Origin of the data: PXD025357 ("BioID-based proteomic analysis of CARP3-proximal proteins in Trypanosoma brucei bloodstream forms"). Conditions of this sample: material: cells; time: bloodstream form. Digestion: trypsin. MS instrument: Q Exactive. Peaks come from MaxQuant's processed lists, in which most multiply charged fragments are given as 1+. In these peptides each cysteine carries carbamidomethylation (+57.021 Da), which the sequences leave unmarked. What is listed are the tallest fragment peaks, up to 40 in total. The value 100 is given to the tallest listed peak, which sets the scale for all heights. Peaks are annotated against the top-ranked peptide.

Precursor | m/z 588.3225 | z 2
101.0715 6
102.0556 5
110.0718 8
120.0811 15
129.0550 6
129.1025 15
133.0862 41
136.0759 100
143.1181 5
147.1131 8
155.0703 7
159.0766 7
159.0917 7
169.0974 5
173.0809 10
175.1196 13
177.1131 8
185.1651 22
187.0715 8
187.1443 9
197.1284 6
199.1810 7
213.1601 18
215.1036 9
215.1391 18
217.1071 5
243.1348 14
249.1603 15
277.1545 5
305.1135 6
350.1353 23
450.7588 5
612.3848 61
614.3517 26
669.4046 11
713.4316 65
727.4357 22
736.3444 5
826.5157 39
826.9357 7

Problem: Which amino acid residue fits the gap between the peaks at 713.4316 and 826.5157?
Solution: Measured gap 113.0841 versus residue mass 113.0841: a match to leucine or isoleucine (L/I).

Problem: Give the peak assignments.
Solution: 175.12 [y1+], 612.38 [y5+], 713.43 [y6+], 826.52 [y7+], 187.07 [b2+], 350.14 [b3+], 159.08 [a2+], 187.14 [int IT-CO], 197.13 [int PV], 215.14 [int IT], 249.16 [int YI-CO], 277.15 [int YI], 101.07 [immonium Q], 136.08 [immonium Y]

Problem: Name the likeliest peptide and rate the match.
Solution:
* DAYITPVQLR, probability 99%

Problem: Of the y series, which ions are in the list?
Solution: y1, y5, y6 and y7.